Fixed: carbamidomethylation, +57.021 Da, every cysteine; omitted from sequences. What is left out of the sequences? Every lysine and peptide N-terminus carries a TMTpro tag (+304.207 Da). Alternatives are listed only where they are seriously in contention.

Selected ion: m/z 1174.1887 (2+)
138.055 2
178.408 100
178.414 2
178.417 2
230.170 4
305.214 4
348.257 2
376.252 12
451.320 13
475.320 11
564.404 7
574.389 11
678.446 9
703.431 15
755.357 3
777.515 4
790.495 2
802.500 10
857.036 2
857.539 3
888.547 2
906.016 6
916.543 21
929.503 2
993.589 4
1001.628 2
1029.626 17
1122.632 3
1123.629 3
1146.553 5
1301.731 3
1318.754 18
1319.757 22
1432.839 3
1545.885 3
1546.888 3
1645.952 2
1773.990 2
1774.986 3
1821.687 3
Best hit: AVVEVNIPVESEVNLK
Posterior probability: 99%
PTMs: only the fixed ones; Monoisotopic mass: 2346.3656 Da; Precursor mass error: -1.2 ppm; Backbone bonds with an ion: 13 of 15; Organism: Homo sapiens; Residues whose order the peaks leave open: P8-V9, S11-E12
Annotation:
cleaved tag 305.214
a1+ 348.257
b1+ 376.252
y1+ 451.320
b2+ 475.320
y2+ 564.404
b3+ 574.389
y3+ 678.446
b4+ 703.431
y4+ 777.515
b5+ 802.500
y5-H2O+ 888.547
b6+ 916.543
y6+ 993.589
a7+ 1001.628
b7+ 1029.626
y7+ 1122.632
y7+ isotope 1123.629
y9-NH3+ 1301.731
y9+ 1318.754
y9+ isotope 1319.757
y11+ 1545.885
y11+ isotope 1546.888
y13+ 1773.990
y13+ isotope 1774.986

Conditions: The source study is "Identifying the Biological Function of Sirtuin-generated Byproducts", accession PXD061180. The biological source of the sample is Homo sapiens. The sample: strain: HCT116; material: cell lysate; extract: soluble fraction after 48-58 °C heat gradient; multiplexed treatments: water control, O-acetyl-ADP-ribose, ADP-ribose, nicotinamide, NAD, AMP (1 mM each). The proteins had been digested by trypsin. Data were collected with HCD fragmentation on Orbitrap Fusion Lumos.